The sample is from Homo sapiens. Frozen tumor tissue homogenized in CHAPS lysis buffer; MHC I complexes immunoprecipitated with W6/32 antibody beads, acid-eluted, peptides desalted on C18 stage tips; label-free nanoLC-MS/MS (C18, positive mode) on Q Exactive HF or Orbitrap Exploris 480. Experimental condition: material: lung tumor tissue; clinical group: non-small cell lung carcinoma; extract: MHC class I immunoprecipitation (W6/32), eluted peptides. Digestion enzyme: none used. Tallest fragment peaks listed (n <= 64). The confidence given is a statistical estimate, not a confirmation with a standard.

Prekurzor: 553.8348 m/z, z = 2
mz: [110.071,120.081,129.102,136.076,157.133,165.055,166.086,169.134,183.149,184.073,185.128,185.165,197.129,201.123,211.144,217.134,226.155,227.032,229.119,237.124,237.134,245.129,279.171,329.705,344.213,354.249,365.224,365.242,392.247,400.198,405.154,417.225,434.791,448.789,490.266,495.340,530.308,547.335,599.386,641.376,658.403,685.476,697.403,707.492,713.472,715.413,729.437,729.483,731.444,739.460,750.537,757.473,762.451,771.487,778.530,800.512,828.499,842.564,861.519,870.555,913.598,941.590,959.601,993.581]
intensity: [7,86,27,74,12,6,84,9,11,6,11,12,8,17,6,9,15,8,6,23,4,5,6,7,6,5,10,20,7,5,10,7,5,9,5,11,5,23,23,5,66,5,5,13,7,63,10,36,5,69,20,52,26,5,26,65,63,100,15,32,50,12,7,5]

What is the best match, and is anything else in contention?
YPRLKVLAF [strong]; else LPKKFVDIF [very weak]

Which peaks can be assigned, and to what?
166.086 is y1 +F, 237.124 is y2 +A, 417.225 is b3 +YPR, 530.308 is b4 +L, 658.403 is b5 +K, 329.705 is b5^2+, 757.473 is b6 +V, 870.555 is b7 +L, 941.590 is b8 +A, 400.198 is b3-NH3, 641.376 is b5-NH3, 739.460 is b6-H2O, 842.564 is a7, 913.598 is a8, 495.340 is internal PRLK, 707.492 is internal PRLKVL, 120.081 is Imm-F, 136.076 is Imm-Y